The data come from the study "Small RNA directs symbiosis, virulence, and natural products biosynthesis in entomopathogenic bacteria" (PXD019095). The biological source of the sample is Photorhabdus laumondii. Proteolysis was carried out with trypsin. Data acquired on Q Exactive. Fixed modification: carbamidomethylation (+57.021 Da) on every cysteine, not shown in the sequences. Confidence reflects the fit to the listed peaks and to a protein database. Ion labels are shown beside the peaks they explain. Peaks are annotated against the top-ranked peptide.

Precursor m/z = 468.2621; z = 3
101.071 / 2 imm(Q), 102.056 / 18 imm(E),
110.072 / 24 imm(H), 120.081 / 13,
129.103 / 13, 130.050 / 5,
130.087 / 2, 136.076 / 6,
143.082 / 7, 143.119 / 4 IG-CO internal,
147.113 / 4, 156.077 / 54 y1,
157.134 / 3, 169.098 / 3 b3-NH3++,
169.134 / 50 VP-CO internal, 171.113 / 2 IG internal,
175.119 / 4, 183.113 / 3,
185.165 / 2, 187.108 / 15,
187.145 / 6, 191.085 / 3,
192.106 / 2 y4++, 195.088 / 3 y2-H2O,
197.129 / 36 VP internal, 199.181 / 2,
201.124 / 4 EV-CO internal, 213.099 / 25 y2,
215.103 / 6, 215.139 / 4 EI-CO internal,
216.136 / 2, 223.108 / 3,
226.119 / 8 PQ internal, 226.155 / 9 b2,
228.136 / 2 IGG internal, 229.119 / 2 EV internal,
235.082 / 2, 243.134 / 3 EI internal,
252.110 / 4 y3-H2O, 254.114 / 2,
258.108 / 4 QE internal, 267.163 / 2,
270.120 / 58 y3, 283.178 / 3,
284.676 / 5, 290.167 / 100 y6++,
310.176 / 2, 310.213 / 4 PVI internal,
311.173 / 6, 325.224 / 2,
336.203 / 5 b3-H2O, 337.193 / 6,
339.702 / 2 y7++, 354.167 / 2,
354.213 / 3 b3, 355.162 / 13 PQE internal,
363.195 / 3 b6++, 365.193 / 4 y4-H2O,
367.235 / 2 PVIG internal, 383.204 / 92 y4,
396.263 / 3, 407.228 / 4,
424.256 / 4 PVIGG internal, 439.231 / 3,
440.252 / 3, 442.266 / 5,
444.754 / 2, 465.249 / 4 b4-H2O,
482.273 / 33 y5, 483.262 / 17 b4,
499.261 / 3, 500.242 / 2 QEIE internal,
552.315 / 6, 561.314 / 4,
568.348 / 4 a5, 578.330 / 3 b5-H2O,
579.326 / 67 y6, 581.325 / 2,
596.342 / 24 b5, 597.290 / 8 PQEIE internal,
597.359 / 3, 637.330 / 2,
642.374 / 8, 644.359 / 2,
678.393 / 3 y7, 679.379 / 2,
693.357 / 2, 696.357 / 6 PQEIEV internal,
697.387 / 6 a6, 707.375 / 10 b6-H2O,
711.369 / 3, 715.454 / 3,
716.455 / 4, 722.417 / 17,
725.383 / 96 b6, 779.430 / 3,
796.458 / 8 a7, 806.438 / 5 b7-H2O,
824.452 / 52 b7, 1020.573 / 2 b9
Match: KPQEIEVPVIGGH
P(correct): 99%
Modified residues: none
Chemical formula: C63H103N17O19
Calculated monoisotopic mass: 1401.7616 Da
Error: +2.0 ppm
Matched intensity: 81%
Cleavages seen: 11 of 12
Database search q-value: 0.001
Protein: Malate dehydrogenase (mdh, Q7MYW9)
Organism: Photorhabdus laumondii
Cleavage: one end was not made by the enzyme
Residues whose order the peaks leave open: K1-P2